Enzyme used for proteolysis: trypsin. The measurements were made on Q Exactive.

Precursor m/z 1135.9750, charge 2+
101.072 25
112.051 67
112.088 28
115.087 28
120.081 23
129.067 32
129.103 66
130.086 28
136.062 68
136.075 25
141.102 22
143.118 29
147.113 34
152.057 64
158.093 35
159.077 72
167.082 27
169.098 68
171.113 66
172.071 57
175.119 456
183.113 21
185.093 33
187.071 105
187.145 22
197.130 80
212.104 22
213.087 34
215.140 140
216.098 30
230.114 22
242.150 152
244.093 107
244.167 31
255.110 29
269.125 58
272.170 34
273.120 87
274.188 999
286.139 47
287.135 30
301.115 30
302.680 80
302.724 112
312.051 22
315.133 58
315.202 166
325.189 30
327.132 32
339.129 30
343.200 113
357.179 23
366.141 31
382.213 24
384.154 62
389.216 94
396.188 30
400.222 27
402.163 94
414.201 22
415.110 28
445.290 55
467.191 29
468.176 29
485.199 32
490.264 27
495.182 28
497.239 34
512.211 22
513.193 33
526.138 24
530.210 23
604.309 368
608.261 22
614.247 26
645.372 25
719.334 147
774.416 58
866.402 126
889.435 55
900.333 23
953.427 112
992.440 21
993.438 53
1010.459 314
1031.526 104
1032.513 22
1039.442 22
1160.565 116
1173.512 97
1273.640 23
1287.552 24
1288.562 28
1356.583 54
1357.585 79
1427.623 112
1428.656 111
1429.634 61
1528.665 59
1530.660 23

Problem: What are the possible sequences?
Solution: DAVEDS[+79.9663]DDAIEAADEAEAAKR
Posterior probability: 90%

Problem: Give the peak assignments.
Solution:
- 112.088: Imm-R-NH3
- 158.093: y1-NH3
- 159.077: a2
- 175.119: y1
- 187.071: b2
- 286.139: b3
- 445.290: y4
- 530.210: b5
- 645.372: y6
- 774.416: y7
- 889.435: y8
- 900.333: b9-H3PO4
- 1031.526: y10
- 1160.565: y11
- 1273.640: y12

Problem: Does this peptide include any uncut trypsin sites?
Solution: The sequence shows 1: after K20.